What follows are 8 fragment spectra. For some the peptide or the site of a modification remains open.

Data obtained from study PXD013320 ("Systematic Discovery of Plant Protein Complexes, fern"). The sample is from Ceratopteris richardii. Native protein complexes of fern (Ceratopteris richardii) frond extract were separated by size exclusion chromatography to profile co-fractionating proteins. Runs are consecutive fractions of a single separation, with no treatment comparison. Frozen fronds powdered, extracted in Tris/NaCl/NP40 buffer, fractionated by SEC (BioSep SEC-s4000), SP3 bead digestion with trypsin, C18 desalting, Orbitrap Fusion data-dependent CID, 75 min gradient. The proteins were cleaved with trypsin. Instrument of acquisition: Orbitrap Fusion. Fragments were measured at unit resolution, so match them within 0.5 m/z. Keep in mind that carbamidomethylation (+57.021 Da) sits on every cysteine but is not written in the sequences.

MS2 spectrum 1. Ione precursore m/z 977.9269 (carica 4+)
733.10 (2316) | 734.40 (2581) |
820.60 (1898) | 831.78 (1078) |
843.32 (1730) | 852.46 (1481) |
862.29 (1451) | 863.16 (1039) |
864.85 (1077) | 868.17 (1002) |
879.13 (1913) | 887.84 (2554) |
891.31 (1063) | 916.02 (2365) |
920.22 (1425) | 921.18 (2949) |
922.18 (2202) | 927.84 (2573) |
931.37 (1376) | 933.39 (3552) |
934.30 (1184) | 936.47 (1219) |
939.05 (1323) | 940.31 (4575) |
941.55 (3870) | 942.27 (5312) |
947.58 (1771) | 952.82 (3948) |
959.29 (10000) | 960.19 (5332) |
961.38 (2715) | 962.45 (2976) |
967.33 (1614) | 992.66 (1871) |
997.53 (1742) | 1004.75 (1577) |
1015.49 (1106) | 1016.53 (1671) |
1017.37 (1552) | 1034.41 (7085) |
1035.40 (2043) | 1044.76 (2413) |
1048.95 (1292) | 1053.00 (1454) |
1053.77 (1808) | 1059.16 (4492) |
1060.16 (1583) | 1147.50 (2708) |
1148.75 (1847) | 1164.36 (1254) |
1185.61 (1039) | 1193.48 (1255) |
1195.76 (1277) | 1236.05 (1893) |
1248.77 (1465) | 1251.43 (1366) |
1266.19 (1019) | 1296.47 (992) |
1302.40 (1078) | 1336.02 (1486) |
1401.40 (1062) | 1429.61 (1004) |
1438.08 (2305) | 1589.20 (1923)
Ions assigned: {"y8+": 862.29, "y9+": 933.39, "y10+": 1034.41, "y11+": 1147.50, "y18++": 940.31, "y19++": 1004.75, "b29+++": 1059.16, "y8+ isotope": 863.16, "y9+ isotope": 934.30, "y10+ isotope": 1035.40}
ID: GDSDDINPELKDDKEEVEADEDSNTITAEPESESGK selected as M+1 - likely, 70%; or GDSDDIN[Deamidated]PELKDDKEEVEADEDSNTITAEPESESGK - long shot, 20%
Either deamidation, or the instrument picked a heavier isotope.

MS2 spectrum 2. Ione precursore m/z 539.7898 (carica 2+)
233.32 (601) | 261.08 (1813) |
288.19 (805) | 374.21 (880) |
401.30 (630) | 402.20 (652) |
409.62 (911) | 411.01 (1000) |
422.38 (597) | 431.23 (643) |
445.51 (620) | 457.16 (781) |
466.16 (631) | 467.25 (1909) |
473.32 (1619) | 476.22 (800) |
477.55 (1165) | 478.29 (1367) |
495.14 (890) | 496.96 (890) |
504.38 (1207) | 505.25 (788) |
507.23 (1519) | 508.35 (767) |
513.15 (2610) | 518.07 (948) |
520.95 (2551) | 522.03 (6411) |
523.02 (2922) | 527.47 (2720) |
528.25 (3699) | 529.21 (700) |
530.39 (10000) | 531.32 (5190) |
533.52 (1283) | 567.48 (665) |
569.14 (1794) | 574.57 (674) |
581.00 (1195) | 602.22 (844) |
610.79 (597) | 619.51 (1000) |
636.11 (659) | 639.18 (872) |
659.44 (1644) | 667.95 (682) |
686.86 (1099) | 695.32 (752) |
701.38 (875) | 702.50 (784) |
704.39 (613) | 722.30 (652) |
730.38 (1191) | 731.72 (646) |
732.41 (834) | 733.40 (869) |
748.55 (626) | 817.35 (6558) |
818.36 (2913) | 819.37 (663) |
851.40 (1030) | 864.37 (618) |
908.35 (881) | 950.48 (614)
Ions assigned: {"y4+": 402.20, "y5+": 473.32, "y6+": 602.22, "y7+": 659.44, "y8+": 730.38, "y9+": 817.35, "b2+": 261.08, "b5+": 476.22, "b8+": 733.40, "b4-H2O+": 401.30, "a2+": 233.32, "p-H2O++": 530.39, "y9+ isotope": 818.36}
ID: FISAGEAGVAR selected as M+1 - near certain, 99%
Intensity explained: 32%
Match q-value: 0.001

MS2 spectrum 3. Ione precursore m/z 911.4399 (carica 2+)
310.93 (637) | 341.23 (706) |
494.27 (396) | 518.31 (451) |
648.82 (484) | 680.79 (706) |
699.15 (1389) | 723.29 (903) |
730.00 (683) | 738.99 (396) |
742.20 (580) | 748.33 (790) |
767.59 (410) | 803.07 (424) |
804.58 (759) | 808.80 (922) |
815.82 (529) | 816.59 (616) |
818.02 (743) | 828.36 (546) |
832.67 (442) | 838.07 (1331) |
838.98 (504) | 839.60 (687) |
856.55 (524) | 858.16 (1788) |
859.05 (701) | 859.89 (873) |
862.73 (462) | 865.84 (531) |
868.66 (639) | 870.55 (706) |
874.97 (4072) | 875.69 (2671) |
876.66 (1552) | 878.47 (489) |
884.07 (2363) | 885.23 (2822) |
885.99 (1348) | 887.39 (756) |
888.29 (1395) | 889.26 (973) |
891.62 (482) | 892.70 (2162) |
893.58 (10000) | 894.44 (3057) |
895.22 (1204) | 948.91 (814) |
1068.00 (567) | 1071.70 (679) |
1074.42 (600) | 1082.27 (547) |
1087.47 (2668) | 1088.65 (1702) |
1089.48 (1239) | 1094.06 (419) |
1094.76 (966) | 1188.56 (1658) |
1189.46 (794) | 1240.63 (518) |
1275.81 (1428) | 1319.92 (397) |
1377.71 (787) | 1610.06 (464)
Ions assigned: {"y5+": 518.31, "y7+": 748.33, "y10+": 1087.47, "y11+": 1188.56, "y12+": 1275.81, "b11+": 1074.42, "y14-H2O++": 723.29, "b4-H2O+": 341.23, "y10+ isotope": 1088.65, "y11+ isotope": 1189.46}
ID: AVTSSTSTPEIETEGNAK - very likely, 90%
Precursor mass error: +0.7 ppm
Intensity explained: 16%
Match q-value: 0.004
Peptide ends: one end was not made by the enzyme

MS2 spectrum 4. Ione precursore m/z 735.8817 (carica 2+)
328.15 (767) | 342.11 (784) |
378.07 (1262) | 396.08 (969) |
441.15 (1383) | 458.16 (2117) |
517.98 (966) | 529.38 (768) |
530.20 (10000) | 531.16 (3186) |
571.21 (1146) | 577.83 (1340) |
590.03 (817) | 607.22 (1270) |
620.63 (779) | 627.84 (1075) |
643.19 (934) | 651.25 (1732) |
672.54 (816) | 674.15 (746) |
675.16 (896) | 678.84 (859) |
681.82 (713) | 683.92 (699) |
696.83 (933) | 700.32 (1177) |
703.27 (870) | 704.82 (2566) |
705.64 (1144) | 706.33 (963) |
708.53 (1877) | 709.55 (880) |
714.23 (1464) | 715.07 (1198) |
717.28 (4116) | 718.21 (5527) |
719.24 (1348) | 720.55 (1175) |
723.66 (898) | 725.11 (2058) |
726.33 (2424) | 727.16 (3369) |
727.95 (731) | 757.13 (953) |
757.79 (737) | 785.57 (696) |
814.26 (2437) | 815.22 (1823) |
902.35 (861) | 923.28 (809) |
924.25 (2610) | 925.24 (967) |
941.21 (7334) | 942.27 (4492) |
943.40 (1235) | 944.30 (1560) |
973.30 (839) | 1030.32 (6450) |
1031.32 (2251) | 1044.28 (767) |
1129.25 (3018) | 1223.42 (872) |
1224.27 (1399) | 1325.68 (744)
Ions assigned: {"y5+": 530.20, "y6+": 643.19, "y7+": 757.13, "y8+": 814.26, "y10+": 1030.32, "y11+": 1129.25, "y13++": 678.84, "b4+": 342.11, "b5+": 441.15, "b8+": 714.23, "b10+": 941.21, "b13+": 1223.42, "b10-H2O+": 923.28, "b10-NH3+": 924.25, "y5+ isotope": 531.16, "b10-NH3+ isotope": 925.24, "b10+ isotope": 942.27, "y10+ isotope": 1031.32}
ID: GGQVVSEGNLPGQTK - near certain, 99%
Precursor mass error: +1.0 ppm
Intensity explained: 45%
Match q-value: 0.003

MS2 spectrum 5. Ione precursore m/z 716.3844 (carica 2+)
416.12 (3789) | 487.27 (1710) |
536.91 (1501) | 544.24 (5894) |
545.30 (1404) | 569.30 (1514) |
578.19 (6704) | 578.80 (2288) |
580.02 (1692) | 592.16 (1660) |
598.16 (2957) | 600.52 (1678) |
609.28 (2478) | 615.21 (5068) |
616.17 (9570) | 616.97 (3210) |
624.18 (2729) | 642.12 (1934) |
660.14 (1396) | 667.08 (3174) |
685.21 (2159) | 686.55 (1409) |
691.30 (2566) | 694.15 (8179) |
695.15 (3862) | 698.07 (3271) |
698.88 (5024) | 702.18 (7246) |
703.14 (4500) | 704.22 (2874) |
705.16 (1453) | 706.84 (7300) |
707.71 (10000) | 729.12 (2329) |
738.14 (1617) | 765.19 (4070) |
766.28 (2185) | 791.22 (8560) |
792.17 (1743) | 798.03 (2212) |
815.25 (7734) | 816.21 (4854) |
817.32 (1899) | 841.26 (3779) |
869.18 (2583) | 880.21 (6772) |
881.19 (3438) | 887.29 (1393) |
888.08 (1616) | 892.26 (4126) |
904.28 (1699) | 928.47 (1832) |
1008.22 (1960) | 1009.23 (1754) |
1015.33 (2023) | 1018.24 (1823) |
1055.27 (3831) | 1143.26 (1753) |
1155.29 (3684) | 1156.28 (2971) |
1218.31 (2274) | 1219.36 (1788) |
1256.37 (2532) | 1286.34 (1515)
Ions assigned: {"y4+": 487.27, "y5+": 544.24, "y6+": 615.21, "y7+": 702.18, "y8+": 815.25, "y9+": 928.47, "y10+": 1015.33, "b5+": 416.12, "b7+": 616.17, "b8+": 729.12, "b10+": 887.29, "b13+": 1143.26, "b14+": 1256.37, "y7-NH3+": 685.21, "b10-H2O+": 869.18, "b7-H2O+ or y6-NH3+": 598.16, "p-H2O++": 706.84, "y5+ isotope": 545.30}
ID: AADSASIISAGQALR selected as M+1 - near certain, 99%
Intensity explained: 32%
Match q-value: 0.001

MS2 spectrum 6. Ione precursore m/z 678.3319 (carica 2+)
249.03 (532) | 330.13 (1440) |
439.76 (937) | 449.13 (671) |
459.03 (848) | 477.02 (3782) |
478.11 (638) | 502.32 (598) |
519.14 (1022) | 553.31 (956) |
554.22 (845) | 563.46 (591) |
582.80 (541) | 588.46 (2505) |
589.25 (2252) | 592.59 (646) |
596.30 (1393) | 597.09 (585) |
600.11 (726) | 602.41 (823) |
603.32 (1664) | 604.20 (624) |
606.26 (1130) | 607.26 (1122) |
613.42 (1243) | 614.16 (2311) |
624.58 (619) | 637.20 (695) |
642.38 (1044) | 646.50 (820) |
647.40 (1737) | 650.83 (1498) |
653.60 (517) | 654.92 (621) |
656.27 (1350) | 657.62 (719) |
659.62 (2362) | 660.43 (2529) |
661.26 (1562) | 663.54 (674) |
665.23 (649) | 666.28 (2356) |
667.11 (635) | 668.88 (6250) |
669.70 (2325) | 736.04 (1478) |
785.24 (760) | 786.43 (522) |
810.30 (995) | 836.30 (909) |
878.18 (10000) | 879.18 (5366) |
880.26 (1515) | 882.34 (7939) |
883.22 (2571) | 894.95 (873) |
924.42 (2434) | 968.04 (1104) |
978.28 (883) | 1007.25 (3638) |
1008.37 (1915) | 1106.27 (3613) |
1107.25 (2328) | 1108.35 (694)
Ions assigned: {"y4+": 519.14, "y7+": 878.18, "y7++": 439.76, "y8+": 1007.25, "y9+": 1106.27, "b2+": 249.03, "b4+": 477.02, "b7+": 836.30, "y5-NH3+": 665.23, "b3-H2O+": 330.13, "b4-H2O+": 459.03, "a4+": 449.13, "p-H2O++": 668.88, "b4+ isotope": 478.11, "y7+ isotope": 879.18, "y8+ isotope": 1008.37, "y9+ isotope": 1107.25}
ID: FTVEPVYEQDK selected as M+1 - near certain, 98%
Intensity explained: 41%
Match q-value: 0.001

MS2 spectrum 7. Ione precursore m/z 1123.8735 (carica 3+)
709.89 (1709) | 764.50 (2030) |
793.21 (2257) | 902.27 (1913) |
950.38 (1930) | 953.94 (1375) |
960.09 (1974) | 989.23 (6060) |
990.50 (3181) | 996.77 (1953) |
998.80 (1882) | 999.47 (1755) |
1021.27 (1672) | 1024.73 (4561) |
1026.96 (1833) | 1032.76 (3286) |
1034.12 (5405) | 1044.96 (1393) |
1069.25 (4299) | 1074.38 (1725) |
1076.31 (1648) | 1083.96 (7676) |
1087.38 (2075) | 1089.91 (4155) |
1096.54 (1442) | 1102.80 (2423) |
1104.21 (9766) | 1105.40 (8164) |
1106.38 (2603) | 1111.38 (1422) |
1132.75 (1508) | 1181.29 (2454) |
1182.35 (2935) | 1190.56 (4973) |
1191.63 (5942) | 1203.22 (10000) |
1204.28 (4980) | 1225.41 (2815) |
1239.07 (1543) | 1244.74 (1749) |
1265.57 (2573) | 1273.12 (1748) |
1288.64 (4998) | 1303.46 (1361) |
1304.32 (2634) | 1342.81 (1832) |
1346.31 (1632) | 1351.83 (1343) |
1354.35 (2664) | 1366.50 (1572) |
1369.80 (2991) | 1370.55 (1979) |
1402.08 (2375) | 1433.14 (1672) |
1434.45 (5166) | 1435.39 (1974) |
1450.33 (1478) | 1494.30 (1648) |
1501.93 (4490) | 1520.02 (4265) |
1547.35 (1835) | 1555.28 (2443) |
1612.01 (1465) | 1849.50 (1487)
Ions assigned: {"y8+": 793.21, "y10+": 989.23, "y11+": 1104.21, "y12+": 1203.22, "y20++": 1032.76, "y21++": 1089.91, "y24++": 1225.41, "y27++": 1369.80, "y28++": 1434.45, "b13+": 1304.32, "b15+": 1547.35, "b20++": 1034.12, "b21++": 1083.96, "b22++": 1132.75, "b23++": 1190.56, "b24++": 1239.07, "b25++": 1288.64, "b30++": 1520.02, "b32++": 1612.01, "b11-H2O+": 1076.31, "b20-H2O++": 1024.73, "b21-H2O++": 1074.38, "b27-H2O++": 1366.50, "b9-H2O+ or y18-H2O++": 902.27, "y23++ or b23-H2O++": 1181.29, "y11+ isotope": 1105.40, "y12+ isotope": 1204.28}
ID: LFGLAESTTSSPIKDGDEAM[Oxidation]VVDPVSSNSSPSK selected as M+1 - very likely, 90%; or LFGLAESTTSSPIKDGDEAM[Oxidation]VVDPVSSN[Deamidated]SSPSK - long shot, 5%
Either deamidation, or the instrument picked a heavier isotope.
Intensity explained: 58%
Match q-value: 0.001

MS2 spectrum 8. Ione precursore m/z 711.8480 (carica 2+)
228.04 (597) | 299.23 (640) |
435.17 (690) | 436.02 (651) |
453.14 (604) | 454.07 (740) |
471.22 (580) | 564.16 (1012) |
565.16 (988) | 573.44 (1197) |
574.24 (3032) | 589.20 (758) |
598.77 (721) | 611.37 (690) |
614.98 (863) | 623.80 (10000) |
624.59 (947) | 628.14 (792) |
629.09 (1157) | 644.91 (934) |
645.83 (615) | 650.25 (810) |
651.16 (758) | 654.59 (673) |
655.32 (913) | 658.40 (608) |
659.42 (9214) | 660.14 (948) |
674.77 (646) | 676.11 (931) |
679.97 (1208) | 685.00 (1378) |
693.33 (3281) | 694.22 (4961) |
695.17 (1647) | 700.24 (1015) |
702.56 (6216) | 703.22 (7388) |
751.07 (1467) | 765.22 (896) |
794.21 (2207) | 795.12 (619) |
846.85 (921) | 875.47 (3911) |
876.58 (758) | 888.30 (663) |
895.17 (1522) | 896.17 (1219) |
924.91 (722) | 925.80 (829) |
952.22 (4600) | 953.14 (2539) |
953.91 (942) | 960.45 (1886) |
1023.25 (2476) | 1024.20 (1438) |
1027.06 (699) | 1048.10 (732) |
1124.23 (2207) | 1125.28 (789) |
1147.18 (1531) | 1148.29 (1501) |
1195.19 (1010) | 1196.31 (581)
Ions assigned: {"y3+": 435.17, "y4+": 564.16, "y6+": 794.21, "y7+": 895.17, "y8+": 952.22, "y9+": 1023.25, "y10+": 1124.23, "y12++": 655.32, "b2+": 228.04, "b5+": 471.22, "b7+": 629.09, "y5-NH3+": 676.11, "y11-H2O++": 589.20, "b5-H2O+": 453.14, "b5-NH3+": 454.07, "p-H2O++": 702.56, "y6+ isotope": 795.12, "y8+ isotope": 953.14, "y9+ isotope": 1024.20, "y10+ isotope": 1125.28}
ID: LNATAGTTEEM[Oxidation]LR - near certain, 99%
Precursor mass error: -0.4 ppm
Intensity explained: 30%
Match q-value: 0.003
Peptide ends: one end was not made by the enzyme